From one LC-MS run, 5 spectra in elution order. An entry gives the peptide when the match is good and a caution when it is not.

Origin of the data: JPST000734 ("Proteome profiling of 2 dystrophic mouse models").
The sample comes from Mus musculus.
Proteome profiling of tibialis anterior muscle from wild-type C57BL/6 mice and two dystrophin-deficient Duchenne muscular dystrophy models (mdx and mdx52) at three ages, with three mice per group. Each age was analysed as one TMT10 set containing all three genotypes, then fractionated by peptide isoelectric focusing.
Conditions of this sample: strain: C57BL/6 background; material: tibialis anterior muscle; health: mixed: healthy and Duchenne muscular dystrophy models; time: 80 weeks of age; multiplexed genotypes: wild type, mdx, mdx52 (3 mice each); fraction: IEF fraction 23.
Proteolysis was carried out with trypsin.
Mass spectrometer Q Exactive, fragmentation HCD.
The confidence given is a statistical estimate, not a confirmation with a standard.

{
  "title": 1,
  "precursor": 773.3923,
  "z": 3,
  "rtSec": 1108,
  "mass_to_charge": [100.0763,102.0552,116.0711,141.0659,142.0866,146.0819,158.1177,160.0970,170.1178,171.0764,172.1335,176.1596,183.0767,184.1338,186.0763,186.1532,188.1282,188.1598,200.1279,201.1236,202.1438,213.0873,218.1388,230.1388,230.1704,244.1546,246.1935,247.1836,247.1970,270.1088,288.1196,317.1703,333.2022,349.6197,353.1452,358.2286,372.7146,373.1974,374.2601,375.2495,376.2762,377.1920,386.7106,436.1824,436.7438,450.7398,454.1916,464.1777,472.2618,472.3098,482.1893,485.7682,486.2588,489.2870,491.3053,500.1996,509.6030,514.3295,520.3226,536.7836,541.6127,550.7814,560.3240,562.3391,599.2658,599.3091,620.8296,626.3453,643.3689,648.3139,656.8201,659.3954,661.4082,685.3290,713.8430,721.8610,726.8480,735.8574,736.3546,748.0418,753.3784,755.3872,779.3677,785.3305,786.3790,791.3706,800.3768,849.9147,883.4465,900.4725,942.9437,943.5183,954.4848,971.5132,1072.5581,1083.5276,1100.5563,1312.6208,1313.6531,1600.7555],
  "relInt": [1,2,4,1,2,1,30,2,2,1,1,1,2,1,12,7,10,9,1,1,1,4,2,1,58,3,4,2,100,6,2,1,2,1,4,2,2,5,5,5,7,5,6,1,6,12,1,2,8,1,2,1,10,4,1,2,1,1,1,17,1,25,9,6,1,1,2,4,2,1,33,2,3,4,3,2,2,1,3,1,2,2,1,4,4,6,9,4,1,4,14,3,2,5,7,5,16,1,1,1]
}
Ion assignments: no assignments
Proposed sequence: none found

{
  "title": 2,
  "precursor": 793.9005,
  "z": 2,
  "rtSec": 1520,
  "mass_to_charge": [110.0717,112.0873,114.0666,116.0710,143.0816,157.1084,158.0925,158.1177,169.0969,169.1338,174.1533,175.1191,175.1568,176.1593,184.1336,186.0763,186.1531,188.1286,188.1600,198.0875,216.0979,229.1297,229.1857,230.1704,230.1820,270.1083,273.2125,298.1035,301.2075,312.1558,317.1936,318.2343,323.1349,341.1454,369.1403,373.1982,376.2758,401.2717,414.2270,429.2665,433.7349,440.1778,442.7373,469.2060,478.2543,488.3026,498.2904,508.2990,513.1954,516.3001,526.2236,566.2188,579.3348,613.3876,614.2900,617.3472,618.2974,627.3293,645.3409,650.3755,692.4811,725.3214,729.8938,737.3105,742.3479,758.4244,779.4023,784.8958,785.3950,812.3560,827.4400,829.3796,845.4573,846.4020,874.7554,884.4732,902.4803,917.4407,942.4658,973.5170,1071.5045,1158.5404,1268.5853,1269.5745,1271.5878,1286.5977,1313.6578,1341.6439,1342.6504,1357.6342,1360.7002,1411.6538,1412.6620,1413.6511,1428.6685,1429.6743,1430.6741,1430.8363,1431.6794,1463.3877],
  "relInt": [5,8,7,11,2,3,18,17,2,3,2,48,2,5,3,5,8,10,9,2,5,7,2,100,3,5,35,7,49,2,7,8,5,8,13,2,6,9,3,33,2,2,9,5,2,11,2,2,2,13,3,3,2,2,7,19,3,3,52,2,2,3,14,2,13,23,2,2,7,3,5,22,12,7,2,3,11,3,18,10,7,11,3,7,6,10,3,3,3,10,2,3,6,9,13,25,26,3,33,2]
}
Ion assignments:
y1 +R 175.1191
y3 +AA 317.1936
y6 +AD[-18.0106]E 614.2900
y8 +GA 742.3479
y9 +S 829.3796
y10 +L 942.4658
y11 +E 1071.5045
y12 +S 1158.5404
y13 +Q 1286.5977
b1 +[+229.1629]-A 301.2075
b2 +Q 429.2665
b3 +S 516.3001
b4 +E 645.3409
b5 +L 758.4244
b6 +S 845.4573
b7 +G 902.4803
b8 +A 973.5170
b12 1341.6439
y1-H2O 157.1084
y1-NH3 158.0925
y2-NH3 229.1297
y5-NH3 526.2236
y8-NH3 725.3214
y9-NH3 812.3560
y13-H2O 1268.5853
y13-NH3 1269.5745
b3-H2O 498.2904
b4-H2O 627.3293
b6-H2O 827.4400
b7-H2O 884.4732
a1 273.2125
a2 401.2717
a3 488.3026
a4 617.3472
a12 1313.6578
precursor-H2O(2+) 784.8958
precursor-NH3(2+) 785.3950
internal AA 143.0816
internal QS-H2O 198.0875
internal QS 216.0979
internal AD[-18.0106]E 298.1035
internal AAD[-18.0106]E 369.1403
R-NH3 immonium 112.0873
intact tag 230.1704
b12 13C 1342.6504
Proposed sequence: [+229.1629]-AQSELSGAAD[-18.0106]EAAR
Reliability: favoured
Runners-up: [+229.1629]-AQSELSGAADE[-18.0106]AAR [outside chance]
The fragments leave the site open.
From protein: ATP synthase F(1) complex subunit delta, mitochondrial (Atp5f1d, Q9D3D9) | Location: 137-150

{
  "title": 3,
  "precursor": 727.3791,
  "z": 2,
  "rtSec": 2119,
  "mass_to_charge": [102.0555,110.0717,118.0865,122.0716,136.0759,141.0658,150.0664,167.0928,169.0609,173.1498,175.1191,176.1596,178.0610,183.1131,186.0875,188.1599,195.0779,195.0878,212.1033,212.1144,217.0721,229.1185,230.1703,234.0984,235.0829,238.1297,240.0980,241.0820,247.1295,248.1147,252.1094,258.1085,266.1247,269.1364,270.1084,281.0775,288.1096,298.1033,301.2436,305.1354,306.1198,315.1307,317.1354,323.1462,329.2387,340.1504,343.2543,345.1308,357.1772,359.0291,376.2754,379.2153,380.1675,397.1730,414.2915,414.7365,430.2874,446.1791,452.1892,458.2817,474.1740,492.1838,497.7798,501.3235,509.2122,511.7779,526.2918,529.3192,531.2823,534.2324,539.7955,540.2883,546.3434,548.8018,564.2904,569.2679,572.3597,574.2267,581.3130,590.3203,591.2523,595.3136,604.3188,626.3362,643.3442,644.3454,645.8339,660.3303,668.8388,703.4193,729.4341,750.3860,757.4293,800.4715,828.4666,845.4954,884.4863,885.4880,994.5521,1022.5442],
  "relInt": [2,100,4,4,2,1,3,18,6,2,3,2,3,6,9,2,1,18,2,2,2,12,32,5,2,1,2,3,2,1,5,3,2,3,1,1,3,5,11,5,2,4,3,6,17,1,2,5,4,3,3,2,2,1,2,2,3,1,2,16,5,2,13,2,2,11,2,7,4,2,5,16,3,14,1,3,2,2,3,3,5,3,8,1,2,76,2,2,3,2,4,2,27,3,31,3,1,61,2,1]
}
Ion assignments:
y1 +V 118.0865
y2 +E 247.1295
y5 +HGQ 569.2679
b1 +[+229.1629]-V 329.2387
b2 +E 458.2817
b3 +A 529.3192
b4 +D 644.3454
b5 +L 757.4293
b6 +A 828.4666
b7 +G 885.4880
b8 +H 1022.5442
b8(2+) 511.7779
b9(2+) +G 540.2883
b10(2+) +Q 604.3188
b11(2+) +E 668.8388
y2-H2O 229.1185
y3-H2O 357.1772
y6-NH3(2+) 305.1354
b4-H2O 626.3362
b9-H2O(2+) 531.2823
b10-H2O(2+) 595.3136
b11-NH3(2+) 660.3303
a1 301.2436
a2 430.2874
a3 501.3235
a5 729.4341
a6 800.4715
a8 994.5521
internal GH-CO 167.0928
internal GQ 186.0875
internal GH 195.0878
internal QE-H2O 240.0980
internal GHG 252.1094
internal QE 258.1085
internal AGH 266.1247
internal GQE 315.1307
internal HGQ 323.1462
internal GHGQ 380.1675
internal HGQE 452.1892
E immonium 102.0555
H immonium 110.0717
intact tag 230.1703
Proposed sequence: [+229.1629]-VEADLAGHGQEV
Reliability: probable
Runners-up: [+229.1629]-VEADIAGHGQEV [outside chance]
The I/L forms fit the peaks equally well.
Chemical formula: C59[13C]4H101N16[15N]O22 | Intensity explained: 76% | Termini: one end was not made by the enzyme | Residues the ladder does not order: none

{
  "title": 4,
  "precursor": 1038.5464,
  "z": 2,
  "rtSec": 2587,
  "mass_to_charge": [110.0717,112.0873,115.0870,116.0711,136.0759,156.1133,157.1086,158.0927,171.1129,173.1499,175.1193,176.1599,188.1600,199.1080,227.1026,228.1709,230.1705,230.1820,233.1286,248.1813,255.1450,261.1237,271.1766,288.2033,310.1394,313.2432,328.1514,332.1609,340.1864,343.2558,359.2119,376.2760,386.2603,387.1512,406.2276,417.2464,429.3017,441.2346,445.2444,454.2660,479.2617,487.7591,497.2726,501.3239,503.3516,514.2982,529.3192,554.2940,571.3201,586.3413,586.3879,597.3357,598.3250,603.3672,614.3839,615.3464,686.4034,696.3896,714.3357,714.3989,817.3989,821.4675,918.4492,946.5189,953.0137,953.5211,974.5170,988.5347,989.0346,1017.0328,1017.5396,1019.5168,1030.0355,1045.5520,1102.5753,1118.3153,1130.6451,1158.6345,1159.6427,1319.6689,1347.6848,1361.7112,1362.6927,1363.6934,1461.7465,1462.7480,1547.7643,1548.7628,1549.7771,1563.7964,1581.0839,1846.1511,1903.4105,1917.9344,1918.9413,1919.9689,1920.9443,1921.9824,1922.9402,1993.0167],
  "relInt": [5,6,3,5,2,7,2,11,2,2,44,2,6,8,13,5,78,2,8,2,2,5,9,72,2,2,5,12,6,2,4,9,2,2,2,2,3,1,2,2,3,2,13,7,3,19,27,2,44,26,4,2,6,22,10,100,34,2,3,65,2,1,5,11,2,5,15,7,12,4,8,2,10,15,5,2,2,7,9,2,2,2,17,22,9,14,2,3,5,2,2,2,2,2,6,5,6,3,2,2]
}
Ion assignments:
y1 +R 175.1193
y2 +L 288.2033
y3 +E 417.2464
y4 +P 514.2982
y5 +T 615.3464
y7 +SD 817.3989
y8 +T 918.4492
y10 +AI 1102.5753
y12 +PY 1362.6927
y14 +GQ 1547.7643
b2 +[+229.1629]-AK[+100.0160] 529.3192
b3 +G 586.3413
b4 +Q 714.3989
b6 +PY 974.5170
b7 +A 1045.5520
b8 +I 1158.6345
b11 +TSD 1461.7465
y1-H2O 157.1086
y1-NH3 158.0927
y2-NH3 271.1766
y4-NH3 497.2726
y5-H2O 597.3357
y5-NH3 598.3250
b4-H2O 696.3896
a2 501.3239
a4 686.4034
a6 946.5189
a8 1130.6451
precursor-NH3(2+) 1030.0355
internal TP-CO 171.1129
internal TP 199.1080
internal PE 227.1026
internal PY-CO 233.1286
internal PY 261.1237
internal TPE-H2O 310.1394
internal TPE 328.1514
internal PYA 332.1609
internal PEL 340.1864
internal TPEL 441.2346
internal PYAI 445.2444
R-NH3 immonium 112.0873
Y immonium 136.0759
intact tag 230.1705
b8 13C 1159.6427
y12 13C 1363.6934
b11 13C 1462.7480
y14 13C 1548.7628
y14 13C2 1549.7771
Proposed sequence: [+229.1629]-AK[+100.0160]GQPYAITSDTPELR
Reliability: probable
Runners-up: n/a
Chemical formula: C88[13C]4H147N22[15N]O31 | Intensity explained: 76% | Residues the ladder does not order: A1-K2, P5-Y6, S10-D11

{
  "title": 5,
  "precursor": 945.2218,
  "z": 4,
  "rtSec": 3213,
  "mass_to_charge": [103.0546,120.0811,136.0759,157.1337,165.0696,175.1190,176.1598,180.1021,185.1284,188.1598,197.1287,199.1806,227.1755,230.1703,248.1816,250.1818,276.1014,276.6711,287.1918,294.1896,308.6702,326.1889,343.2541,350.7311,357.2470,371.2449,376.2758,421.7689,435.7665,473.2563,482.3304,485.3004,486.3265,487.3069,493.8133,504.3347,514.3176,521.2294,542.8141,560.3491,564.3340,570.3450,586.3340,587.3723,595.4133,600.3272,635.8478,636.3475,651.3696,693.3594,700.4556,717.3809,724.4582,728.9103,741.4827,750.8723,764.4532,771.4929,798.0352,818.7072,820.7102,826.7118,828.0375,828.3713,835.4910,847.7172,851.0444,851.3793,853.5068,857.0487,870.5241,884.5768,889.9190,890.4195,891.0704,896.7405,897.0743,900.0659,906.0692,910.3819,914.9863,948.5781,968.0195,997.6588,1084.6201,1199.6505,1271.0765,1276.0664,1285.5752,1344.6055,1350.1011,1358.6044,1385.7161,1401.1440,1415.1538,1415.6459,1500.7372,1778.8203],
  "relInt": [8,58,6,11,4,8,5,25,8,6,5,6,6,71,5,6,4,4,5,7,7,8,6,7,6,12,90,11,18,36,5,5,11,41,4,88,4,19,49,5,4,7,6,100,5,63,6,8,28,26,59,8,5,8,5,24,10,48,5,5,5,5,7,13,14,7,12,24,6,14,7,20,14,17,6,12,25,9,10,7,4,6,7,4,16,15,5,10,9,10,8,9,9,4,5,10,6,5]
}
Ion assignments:
y1 +K[+229.1629] 376.2758
y2 +Q 504.3347
y3 +M[+15.9949] 651.3696
y3(2+) 326.1889
y4 +L 764.4532
y5 +A 835.4910
y6 +L 948.5781
b1 +[+229.1629]-I 343.2541
b2(2+) +R 250.1818
b4 +LE 741.4827
b4(2+) 371.2449
b5 +E 870.5241
b5(2+) 435.7665
b6(2+) +V 485.3004
b7 +D 1084.6201
b7(2+) 542.8141
b8 +D 1199.6505
b8(2+) 600.3272
b9(2+) +A 635.8478
b10 +D 1385.7161
b10(2+) 693.3594
b11 +D 1500.7372
b11(2+) 750.8723
b13 +YD 1778.8203
b13(2+) 889.9190
b19(3+) 828.0375
b20(3+) +S 857.0487
b21(2+) +F 1358.6044
b21(3+) 906.0692
b22(2+) +L 1415.1538
y2-H2O 486.3265
y2-NH3 487.3069
y3-CH4SO 587.3723
y3-CH4SO(2+) 294.1896
y4-CH4SO 700.4556
y5-CH4SO 771.4929
y6-CH4SO 884.5768
y7-CH4SO 997.6588
b2-NH3 482.3304
b3-NH3 595.4133
b4-NH3 724.4582
b20-H2O(2+) 1276.0664
b21-NH3(2+) 1350.1011
internal LA-CO 157.1337
internal LA 185.1284
internal LL-CO 199.1806
internal LL 227.1755
internal M[+15.9949]Q 276.1014
F immonium 120.0811
Y immonium 136.0759
intact tag 230.1703
b9(2+) 13C 636.3475
b19(3+) 13C 828.3713
b13(2+) 13C 890.4195
b22(2+) 13C 1415.6459
Proposed sequence: [+229.1629]-IRLEEVDDADDYDNRESGC[+57.0215]SFLLALM[+15.9949]QK[+229.1629] via the M+1 peak
Reliability: secure
Runners-up: n/a
Chemical formula: C155[13C]8H260N40[15N]2O56S2 | Intensity explained: 75% | From protein: Calpain-1 catalytic subunit (Capn1, O35350) | Location: 399-426 | Residues the ladder does not order: L3-E4, Y12-D13, N14-C19